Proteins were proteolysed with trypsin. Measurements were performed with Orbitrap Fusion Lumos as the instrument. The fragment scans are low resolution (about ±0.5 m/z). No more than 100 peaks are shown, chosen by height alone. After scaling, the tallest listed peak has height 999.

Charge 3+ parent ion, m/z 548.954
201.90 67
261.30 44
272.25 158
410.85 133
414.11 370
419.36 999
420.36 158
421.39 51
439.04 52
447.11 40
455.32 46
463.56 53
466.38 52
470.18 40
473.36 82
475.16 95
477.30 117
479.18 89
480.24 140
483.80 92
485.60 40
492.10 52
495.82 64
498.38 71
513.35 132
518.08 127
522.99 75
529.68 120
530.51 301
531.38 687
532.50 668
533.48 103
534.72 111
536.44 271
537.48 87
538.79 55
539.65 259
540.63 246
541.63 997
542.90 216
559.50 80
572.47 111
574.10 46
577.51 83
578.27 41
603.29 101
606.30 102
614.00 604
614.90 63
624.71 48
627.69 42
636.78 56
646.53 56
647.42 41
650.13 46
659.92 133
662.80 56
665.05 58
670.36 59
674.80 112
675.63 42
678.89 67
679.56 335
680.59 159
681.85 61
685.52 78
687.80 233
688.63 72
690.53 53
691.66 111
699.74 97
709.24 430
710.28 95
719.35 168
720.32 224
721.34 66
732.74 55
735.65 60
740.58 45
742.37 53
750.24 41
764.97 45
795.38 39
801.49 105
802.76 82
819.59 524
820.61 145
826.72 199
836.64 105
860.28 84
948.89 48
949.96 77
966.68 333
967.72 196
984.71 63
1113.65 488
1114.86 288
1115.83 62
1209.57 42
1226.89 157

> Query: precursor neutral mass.
Mass (neutral) 1643.840 Da, computed as (m/z − 1.00728) × 3.

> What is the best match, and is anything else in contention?
FGSVADLEFFLFPR, high

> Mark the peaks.
272.25 [y2+], 419.36 [y3+], 532.50 [y4+], 679.56 [y5+], 826.72 [y6+], 414.11 [y6++], 577.51 [b6+], 690.53 [b7+], 819.59 [b8+], 966.68 [b9+], 483.80 [b9++], 1113.65 [b10+], 1226.89 [b11+], 614.00 [b11++], 687.80 [b12++], 559.50 [b6-H2O+], 801.49 [b8-H2O+], 420.36 [y3+ isotope], 533.48 [y4+ isotope], 680.59 [y5+ isotope], 820.61 [b8+ isotope], 967.72 [b9+ isotope]

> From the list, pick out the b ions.
b6, b7, b8, b9, b10, b11 and b12.

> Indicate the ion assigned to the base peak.
m/z 419.36 is assigned as y3+, that is, the last 3 residues (FPR), charge 1+.

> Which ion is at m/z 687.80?
At m/z 687.80: b12++, corresponding to the first 12 residues (FGSVADLEFFLF), charge 2+.